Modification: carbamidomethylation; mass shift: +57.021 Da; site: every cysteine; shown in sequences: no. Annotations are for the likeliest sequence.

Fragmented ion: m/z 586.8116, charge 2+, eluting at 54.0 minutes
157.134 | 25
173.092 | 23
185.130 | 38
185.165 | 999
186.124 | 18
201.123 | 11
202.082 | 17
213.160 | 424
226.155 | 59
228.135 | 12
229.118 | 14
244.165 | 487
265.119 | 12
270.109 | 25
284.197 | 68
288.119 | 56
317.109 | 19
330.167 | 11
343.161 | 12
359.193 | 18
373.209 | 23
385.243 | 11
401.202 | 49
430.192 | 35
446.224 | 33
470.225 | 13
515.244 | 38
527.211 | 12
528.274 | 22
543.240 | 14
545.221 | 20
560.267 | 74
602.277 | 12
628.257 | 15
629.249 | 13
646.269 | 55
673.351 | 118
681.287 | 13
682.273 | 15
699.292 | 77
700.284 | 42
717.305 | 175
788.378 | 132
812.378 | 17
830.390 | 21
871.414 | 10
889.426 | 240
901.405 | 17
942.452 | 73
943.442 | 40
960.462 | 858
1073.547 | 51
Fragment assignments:
m/z 244.165: y2 +PK
m/z 359.193: y3 +D
m/z 446.224: y4 +S
m/z 560.267: y5 +N
m/z 673.351: y6 +L
m/z 788.378: y7 +D
m/z 889.426: y8 +T
m/z 960.462: y9 +A
m/z 1073.547: y10 +I
m/z 213.160: b2 +VI
m/z 284.197: b3 +A
m/z 385.243: b4 +T
m/z 226.155: y2-H2O
m/z 543.240: y5-NH3
m/z 871.414: y8-H2O
m/z 942.452: y9-H2O
m/z 943.442: y9-NH3
m/z 528.274: y10-H2O^2
m/z 185.165: a2
m/z 173.092: internal AT
m/z 201.123: internal DL-CO
m/z 202.082: internal NS
m/z 228.135: internal LN
m/z 229.118: internal DL
m/z 270.109: internal ATD-H2O
m/z 288.119: internal ATD
m/z 317.109: internal NSD
m/z 330.167: internal TDL
m/z 343.161: internal DLN
m/z 401.202: internal IATD
m/z 430.192: internal DLNS
Possible peptides:
  VIATDLNSDPK 0.99
Modified residues: none; Molecular formula: C50H85N13O19; Calculated mass: 1171.6085 Da; Precursor error: +0.2 ppm; Share of listed intensity explained: 86%; From protein: Thioredoxin reductase (trxB, O66790); Residues: 91-101; Observed mass: 1171.609 Da; Order not fixed by the main ion series: P10-K11

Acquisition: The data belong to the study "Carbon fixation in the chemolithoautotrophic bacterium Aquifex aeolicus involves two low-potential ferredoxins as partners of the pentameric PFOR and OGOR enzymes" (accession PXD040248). Sample source (organism): Aquifex aeolicus. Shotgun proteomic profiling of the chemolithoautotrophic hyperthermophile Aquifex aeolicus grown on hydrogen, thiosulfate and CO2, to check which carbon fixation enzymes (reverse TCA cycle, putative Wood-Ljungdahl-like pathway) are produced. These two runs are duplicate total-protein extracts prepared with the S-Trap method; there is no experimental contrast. Sample conditions: strain: VF5; material: cells; medium: SME mineral medium with thiosulfate under H2/CO2; time: late exponential phase; extract: total protein extract (5% SDS), S-Trap digestion. Enzyme: trypsin. Instrument = Q Exactive; fragmentation = HCD.